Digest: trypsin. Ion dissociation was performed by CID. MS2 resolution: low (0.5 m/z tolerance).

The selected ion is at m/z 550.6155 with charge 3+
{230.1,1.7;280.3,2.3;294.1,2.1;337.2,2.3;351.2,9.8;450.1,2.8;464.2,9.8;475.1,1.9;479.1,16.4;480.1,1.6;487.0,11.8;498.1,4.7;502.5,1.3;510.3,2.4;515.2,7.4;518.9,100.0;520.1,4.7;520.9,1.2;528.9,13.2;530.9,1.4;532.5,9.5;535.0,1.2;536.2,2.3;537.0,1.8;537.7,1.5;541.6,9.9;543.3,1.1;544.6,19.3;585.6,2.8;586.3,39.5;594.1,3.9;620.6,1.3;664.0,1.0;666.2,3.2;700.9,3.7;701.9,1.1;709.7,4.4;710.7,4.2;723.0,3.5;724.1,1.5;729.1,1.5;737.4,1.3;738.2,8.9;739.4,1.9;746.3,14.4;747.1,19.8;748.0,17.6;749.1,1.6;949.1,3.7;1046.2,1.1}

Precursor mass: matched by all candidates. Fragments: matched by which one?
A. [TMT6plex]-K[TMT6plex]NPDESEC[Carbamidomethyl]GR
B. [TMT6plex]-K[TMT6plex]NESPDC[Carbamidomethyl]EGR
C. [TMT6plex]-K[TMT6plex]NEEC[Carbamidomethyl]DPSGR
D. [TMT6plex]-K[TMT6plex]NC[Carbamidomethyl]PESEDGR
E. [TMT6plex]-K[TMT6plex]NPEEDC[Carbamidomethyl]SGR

Best fit: E
The number of matched b and y ions is 10 for A, 9 for B, 11 for C, 10 for D and 15 for E.

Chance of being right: 99%
Assigned peaks: 294.1 = b1(2+); 351.2 = b2(2+); 464.2 = b4(2+); 479.1 = y4; 480.1 = y4 M+1; 528.9 = b5(2+); 532.5 = y9(2+); 544.6 = precursor-H2O(3+); 586.3 = b6(2+); 594.1 = y5; 666.2 = b7(2+); 700.9 = b8-H2O(2+); 709.7 = b8(2+); 723.0 = y6; 724.1 = y6 M+1; 738.2 = b9(2+); 949.1 = y8